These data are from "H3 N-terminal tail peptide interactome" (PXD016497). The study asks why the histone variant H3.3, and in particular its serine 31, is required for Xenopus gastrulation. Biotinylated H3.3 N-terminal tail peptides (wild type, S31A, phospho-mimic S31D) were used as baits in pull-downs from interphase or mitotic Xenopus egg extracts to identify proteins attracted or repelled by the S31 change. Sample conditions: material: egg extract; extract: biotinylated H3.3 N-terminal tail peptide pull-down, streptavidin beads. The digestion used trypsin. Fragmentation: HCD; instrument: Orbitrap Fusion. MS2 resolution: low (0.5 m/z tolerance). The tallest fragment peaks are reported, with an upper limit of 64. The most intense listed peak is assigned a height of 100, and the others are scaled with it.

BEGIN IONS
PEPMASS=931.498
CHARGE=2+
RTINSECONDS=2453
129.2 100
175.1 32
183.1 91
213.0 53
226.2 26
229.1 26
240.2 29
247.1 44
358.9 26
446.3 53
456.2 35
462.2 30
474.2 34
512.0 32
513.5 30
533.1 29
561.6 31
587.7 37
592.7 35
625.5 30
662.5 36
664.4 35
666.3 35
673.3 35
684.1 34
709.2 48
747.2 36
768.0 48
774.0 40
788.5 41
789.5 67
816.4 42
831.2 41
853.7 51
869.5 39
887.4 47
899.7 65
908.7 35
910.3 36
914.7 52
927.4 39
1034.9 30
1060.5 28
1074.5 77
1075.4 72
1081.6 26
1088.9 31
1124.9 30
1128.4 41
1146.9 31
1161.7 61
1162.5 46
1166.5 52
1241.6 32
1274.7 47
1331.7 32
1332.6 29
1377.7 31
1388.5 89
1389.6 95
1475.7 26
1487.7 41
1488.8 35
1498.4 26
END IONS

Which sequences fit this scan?
KVFVGGLSPETTEEQIK, very strong

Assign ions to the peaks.
b4 at 474.2; b5-H2O at 513.5; y12++ at 666.3; y6 at 747.2; b8 at 788.5; y9 at 1074.5; y10 at 1161.7; y11 at 1274.7; y12 at 1331.7; y12 iso1 at 1332.6; y13 at 1388.5; y13 iso1 at 1389.6; y14 at 1487.7; y14 iso1 at 1488.8

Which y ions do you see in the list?
y6, y9, y10, y11, y12, y13 and y14.

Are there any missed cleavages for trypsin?
No cut occurred after K1, so the count is 1.

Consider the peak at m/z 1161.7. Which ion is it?
You are looking at y10 at m/z 1161.7, which corresponds to the last 10 residues (SPETTEEQIK), charge 1+.

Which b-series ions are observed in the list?
b4 and b8.